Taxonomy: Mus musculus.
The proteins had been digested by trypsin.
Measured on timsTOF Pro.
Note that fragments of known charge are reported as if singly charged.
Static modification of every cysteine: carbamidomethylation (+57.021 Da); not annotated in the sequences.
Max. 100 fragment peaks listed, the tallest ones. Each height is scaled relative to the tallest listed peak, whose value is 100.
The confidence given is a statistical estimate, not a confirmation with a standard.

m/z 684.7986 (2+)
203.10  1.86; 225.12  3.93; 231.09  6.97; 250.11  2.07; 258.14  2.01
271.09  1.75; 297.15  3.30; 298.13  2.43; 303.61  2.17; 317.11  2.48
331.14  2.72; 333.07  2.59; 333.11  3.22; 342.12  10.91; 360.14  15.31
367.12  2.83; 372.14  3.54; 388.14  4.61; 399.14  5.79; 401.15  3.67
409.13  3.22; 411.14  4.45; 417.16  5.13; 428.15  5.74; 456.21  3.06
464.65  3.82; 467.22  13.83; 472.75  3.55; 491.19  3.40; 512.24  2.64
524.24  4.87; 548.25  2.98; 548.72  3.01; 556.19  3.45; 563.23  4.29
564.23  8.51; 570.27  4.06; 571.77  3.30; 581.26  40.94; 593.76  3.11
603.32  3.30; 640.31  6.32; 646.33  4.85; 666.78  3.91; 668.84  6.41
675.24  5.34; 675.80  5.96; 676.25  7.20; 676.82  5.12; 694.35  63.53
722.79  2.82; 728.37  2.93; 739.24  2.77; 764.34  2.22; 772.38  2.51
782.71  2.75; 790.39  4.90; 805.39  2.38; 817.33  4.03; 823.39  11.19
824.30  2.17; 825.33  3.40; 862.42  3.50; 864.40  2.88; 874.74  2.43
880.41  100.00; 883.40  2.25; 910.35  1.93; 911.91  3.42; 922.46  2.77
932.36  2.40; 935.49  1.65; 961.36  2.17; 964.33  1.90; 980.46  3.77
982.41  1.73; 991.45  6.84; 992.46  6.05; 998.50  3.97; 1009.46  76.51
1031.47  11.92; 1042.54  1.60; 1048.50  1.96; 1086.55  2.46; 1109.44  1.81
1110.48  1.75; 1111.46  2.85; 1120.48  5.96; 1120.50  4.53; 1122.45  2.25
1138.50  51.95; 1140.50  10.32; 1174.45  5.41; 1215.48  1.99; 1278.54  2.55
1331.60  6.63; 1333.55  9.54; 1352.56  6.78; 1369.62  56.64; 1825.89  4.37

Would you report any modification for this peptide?
No, there is none to report.

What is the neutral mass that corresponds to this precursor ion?
The expression (m/z − 1.00728) × 2 evaluates to 1367.583 Da.

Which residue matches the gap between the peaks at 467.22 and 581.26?
The peaks are 114.04 apart, matching asparagine (N) with residue mass 114.04.

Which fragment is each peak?
a2+ at 203.10, b3-H2O+ at 342.12, b3+ at 360.14, EEE internal at 388.14, y3+ at 467.22, y4-NH3+ at 564.23, y4+ at 581.26, b6+ at 675.24, precursor-H2O++ at 675.80, y5+ at 694.35, y6-H2O+ at 805.39, y6+ at 823.39, y7-H2O+ at 862.42, y7+ at 880.41, y8-H2O+ at 991.45, y8+ at 1009.46, y9-H2O+ at 1120.50, y9+ at 1138.50

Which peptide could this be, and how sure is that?
TEEEGEINYER (99%)

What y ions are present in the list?
y3, y4, y5, y6, y7, y8 and y9.

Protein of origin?
Outer dynein arm-docking complex subunit 2 (Odad2, B2RY50), residues 274 to 284.